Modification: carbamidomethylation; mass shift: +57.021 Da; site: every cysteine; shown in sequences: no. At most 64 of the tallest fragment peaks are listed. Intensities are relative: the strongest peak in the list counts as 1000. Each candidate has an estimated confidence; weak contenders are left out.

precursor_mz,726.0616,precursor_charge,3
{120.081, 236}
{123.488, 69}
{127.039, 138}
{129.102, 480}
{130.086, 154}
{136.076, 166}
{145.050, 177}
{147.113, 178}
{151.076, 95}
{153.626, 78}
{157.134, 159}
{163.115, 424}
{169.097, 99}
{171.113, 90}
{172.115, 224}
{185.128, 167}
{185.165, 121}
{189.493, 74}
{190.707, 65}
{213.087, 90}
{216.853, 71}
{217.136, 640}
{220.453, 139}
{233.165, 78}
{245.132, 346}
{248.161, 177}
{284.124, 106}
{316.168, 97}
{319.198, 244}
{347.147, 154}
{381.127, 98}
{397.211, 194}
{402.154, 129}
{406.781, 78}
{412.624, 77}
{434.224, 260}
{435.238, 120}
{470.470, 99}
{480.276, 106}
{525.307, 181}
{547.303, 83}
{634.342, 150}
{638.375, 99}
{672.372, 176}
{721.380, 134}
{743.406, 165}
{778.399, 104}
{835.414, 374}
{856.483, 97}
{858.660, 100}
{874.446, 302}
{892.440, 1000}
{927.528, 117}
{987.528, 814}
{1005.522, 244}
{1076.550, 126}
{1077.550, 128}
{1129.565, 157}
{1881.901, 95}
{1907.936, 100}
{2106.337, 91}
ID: MIAFKPDALIALGGGSSIDATK
Confidence: 0.99
Mods: none; Theoretical neutral mass: 2175.1609 Da; Share of listed intensity explained: 62%; Bond coverage: 16 of 21; Neutral mass: 2175.163 Da
Fragment ions: {"120.081": "immonium F", "129.102": "y1-H2O", "130.086": "y1-NH3", "147.113": "y1", "157.134": "int. IA-CO", "171.113": "int. LG", "185.128": "int. IA", "213.087": "int. PD", "217.136": "a2", "245.132": "b2", "248.161": "y2", "284.124": "int. PDA", "316.168": "b3", "319.198": "y3", "397.211": "int. PDAL", "434.224": "y4", "547.303": "y5", "634.342": "y6", "721.380": "y7", "778.399": "y8", "835.414": "y9", "874.446": "b8", "892.440": "y10", "987.528": "b9", "1005.522": "y11", "1076.550": "y12", "1077.550": "y12 13C"}

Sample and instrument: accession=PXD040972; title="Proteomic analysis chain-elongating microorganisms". Sample details: organism: Clostridium kluyveri-dominated enrichment culture; material: cell pellet; medium: mineral medium. The digestion used trypsin. Spectra were acquired by HCD fragmentation; the instrument was Q Exactive.